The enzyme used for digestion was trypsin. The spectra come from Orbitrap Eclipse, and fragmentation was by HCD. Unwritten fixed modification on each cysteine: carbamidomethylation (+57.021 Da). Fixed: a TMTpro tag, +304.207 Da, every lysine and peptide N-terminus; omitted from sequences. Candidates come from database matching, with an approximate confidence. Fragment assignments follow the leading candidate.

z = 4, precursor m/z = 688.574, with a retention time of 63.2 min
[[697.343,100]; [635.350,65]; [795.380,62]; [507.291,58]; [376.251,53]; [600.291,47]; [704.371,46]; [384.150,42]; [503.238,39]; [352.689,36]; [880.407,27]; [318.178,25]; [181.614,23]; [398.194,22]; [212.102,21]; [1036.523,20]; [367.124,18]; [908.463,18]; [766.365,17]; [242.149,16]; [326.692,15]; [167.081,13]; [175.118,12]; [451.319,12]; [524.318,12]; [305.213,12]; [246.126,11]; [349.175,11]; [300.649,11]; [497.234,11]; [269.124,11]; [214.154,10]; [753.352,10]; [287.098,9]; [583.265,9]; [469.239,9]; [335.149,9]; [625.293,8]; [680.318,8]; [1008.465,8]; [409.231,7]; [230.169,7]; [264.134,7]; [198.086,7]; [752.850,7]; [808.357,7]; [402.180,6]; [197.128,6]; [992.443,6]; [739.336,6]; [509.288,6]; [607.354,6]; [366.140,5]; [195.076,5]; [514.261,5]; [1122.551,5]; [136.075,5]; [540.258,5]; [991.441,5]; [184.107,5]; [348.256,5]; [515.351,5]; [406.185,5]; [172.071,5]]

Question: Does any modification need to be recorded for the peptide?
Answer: Yes: phosphorylation on S15.

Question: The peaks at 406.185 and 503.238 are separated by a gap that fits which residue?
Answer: The residue mass of proline (P) is 97.053, which matches the gap of 97.053.

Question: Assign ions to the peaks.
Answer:
mz,ion
175.118,y1
335.149,y2
406.185,y3
503.238,y4
600.291,y5
300.649,y5^2+
697.343,y6
349.175,y6^2+
376.251,b1
507.291,b2
635.350,b3
795.380,b4
908.463,b5
1036.523,b6
583.265,y5-NH3
680.318,y6-NH3
766.365,y7-H3PO4
880.407,y8-H3PO4
1008.465,y9-H3PO4
752.850,y14-H3PO4^2+
348.256,a1
607.354,a3
172.071,int(NG)
184.107,int(PN-CO)
212.102,int(PN)
214.154,int(IQ-CO)
242.149,int(IQ)
269.124,int(PNG)
287.098,int(NGD)
384.150,int(PNGD)
402.180,int(QCI)
497.234,int(PNGDL)
625.293,int(PNGDLQ)
305.213,tag ion
753.352,y14-H3PO4^2+ iso1

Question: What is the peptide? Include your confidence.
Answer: {"AMQCIQIPNGDLQNS(+79.97)PPPACR": "very strong, 99%"}